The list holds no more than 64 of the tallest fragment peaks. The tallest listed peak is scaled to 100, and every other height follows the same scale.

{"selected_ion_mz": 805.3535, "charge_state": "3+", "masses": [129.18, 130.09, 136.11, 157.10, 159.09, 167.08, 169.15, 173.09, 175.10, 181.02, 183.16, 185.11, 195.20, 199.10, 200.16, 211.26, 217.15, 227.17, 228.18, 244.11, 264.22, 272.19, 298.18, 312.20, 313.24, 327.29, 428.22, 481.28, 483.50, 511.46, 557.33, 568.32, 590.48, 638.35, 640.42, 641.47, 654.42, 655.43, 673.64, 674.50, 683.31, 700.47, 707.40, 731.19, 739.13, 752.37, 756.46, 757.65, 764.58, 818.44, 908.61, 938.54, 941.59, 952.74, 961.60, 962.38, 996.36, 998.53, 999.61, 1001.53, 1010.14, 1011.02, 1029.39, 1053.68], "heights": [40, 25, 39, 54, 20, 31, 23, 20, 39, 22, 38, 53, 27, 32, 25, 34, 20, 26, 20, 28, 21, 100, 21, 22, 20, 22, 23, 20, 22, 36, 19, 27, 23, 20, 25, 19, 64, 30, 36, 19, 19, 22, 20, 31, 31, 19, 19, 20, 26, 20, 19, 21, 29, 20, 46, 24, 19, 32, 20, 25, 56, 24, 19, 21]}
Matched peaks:
y1 +R 175.10
y2 +P 272.19
y4 +ES(ph) 568.32
y6 +PS 752.37
y7 +W 938.54
b2 +LP 211.26
b3 +S 298.18
b7 707.40
b14 2+ 739.13
y1-H2O 157.10
y5-H3PO4 557.33
y5-NH3 638.35
y6-H3PO4 654.42
y8-H3PO4 941.59
y9-H3PO4 998.53
y19-H3PO4 2+ 1053.68
a2 183.16
y17-H3PO4 2+ or y16 2+ 961.60
y18-H3PO4 2+ or y17 2+ 1010.14
imm(W) 159.09
y9-H3PO4 isotope 999.61
ID: LPSPPNTVDMEHGTWPSES(ph)PR [60%]; else LPSPPNTVDMEHGTWPS(ph)ESPR [35%]
The site of the modification is ambiguous.
From protein: Protein prune homolog 2 (Prune2, Q52KR3)
Residues: 1230-1250
Protein's organism: Mus musculus

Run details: The sample was sourced from Mus musculus. These spectra were measured on Orbitrap Fusion Lumos. Expect fragment mass errors of up to 0.5 m/z.